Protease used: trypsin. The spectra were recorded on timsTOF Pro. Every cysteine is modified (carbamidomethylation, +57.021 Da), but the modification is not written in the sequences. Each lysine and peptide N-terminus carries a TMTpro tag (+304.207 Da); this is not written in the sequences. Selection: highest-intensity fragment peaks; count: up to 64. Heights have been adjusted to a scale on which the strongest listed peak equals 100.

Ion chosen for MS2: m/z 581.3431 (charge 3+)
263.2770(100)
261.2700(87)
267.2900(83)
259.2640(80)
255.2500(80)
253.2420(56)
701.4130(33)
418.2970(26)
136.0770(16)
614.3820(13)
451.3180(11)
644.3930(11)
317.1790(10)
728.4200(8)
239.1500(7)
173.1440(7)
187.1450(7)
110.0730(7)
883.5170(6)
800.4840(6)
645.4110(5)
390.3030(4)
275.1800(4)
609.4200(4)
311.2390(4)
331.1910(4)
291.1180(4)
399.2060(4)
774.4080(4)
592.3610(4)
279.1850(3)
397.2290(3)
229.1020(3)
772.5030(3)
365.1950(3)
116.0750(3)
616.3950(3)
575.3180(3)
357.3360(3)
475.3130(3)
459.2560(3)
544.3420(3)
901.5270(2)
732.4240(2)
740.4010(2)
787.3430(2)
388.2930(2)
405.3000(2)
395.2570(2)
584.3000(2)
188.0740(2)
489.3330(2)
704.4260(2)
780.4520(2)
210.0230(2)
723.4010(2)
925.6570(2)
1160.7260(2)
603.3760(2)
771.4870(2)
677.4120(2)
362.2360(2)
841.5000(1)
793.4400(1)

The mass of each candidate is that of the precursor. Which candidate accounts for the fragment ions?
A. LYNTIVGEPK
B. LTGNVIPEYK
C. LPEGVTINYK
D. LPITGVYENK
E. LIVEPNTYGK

C
Matched fragment ions of the b and y series: 3 for A, 3 for B, 9 for C, 2 for D and 2 for E.

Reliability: 0.90
Annotated peaks: 136.0770 [Y immonium], 390.3030 [a1], 418.2970 [b1], 451.3180 [y1], 614.3820 [y2], 616.3950 [a3], 644.3930 [b3], 701.4130 [b4], 728.4200 [y3], 800.4840 [b5], 841.5000 [y4], 883.5170 [b6-H2O], 901.5270 [b6]